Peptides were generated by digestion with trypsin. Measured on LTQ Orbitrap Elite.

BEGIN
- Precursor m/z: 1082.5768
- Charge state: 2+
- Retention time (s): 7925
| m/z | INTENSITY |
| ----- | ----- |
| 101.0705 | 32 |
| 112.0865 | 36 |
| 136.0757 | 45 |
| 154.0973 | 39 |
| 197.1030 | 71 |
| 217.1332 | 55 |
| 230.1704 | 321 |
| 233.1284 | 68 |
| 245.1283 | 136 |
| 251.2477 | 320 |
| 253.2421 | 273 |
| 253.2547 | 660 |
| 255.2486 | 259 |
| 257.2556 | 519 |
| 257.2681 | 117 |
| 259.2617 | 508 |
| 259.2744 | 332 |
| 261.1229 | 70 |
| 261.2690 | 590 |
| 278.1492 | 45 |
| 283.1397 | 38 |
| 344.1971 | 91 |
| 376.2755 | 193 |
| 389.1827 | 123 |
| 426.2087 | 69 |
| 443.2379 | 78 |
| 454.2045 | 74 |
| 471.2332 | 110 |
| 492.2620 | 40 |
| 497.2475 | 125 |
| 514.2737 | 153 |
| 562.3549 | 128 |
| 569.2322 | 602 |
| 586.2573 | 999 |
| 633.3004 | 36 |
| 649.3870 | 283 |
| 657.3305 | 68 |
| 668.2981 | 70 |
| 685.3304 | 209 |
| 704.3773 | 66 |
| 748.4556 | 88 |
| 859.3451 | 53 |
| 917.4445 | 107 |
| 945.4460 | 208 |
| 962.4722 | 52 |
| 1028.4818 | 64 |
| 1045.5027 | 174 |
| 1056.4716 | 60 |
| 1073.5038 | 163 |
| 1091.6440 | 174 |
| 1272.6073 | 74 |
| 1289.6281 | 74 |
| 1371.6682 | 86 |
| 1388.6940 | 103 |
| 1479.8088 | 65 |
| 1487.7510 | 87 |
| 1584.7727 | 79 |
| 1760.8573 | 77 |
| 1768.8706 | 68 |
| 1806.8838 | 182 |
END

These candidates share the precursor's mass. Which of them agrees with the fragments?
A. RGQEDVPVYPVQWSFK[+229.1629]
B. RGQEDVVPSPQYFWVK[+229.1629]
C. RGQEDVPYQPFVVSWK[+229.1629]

Answer: C
Matched b and y ions: 5 for A, 5 for B and 11 for C.

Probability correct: 99%
Labelled peaks:
101.0705 immonium Q
112.0865 immonium R-NH3
136.0757 immonium Y
197.1030 b2-NH3
230.1704 intact tag
344.1971 PFV internal
376.2755 y1
389.1827 PYQ internal
443.2379 a4
454.2045 b4-NH3
471.2332 b4
562.3549 y2
569.2322 b5-NH3
586.2573 b5
633.3004 PYQPF internal
649.3870 y3
657.3305 a6
668.2981 b6-NH3
685.3304 b6
748.4556 y4
917.4445 a8
945.4460 b8
1045.5027 a9
1056.4716 b9-NH3
1073.5038 b9
1091.6440 y7
1479.8088 y10
1584.7727 b14-H2O